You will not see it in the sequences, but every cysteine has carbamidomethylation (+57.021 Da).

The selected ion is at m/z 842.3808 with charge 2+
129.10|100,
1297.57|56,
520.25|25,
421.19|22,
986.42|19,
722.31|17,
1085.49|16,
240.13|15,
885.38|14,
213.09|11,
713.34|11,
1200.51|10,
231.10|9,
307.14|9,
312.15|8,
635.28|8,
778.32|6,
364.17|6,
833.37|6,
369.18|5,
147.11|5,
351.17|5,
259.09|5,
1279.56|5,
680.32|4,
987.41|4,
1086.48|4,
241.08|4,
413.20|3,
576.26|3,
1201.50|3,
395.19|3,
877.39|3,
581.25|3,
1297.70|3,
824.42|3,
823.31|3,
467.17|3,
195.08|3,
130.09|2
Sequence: EEKPDVTYSDVGGCK
Match probability: 99%
Modifications: only the fixed ones
Formula: C70H110N18O28S
Monoisotopic mass: 1682.7458 Da
Error: +0.8 ppm
Explained intensity: 88%
Organism: Homo sapiens
Observed mass: 1682.747 Da
Identified fragments:
129.10|100 <y1-18>,
1297.57|56 <y12>,
520.25|25 <y5>,
421.19|22 <y4>,
986.42|19 <y9>,
722.31|17 <y7>,
1085.49|16 <y10>,
240.13|15 <?>,
885.38|14 <y8>,
213.09|11 <internal-PD>,
713.34|11 <y13^2>,
1200.51|10 <y11>,
231.10|9 <a2>,
307.14|9 <y2>,
312.15|8 <internal-PDV>,
635.28|8 <y6>,
778.32|6 <?>,
364.17|6 <y3>,
833.37|6 <precursor-18^2>,
369.18|5 <b3-18>,
147.11|5 <y1>,
351.17|5 <?>,
259.09|5 <b2>,
1279.56|5 <y12-18>,
680.32|4 <b6-18>,
987.41|4 <?>,
1086.48|4 <?>,
241.08|4 <b2-18>,
413.20|3 <internal-PDVT>,
576.26|3 <internal-PDVTY>,
1201.50|3 <?>,
395.19|3 <?>,
877.39|3 <?>,
581.25|3 <b5-18>,
1297.70|3 <?>,
824.42|3 <?>,
823.31|3 <?>,
467.17|3 <internal-TYSD>,
195.08|3 <?>,
130.09|2 <y1-17>

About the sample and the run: Species of origin: Homo sapiens. Recorded for this sample: clinical group: histologically normal; time: adult; material: B cells; extract: basic reversed-phase peptide fractionation; method: basic reversed-phase fractionation, LTQ Orbitrap Elite; fraction: 13. Spectra were acquired by HCD fragmentation.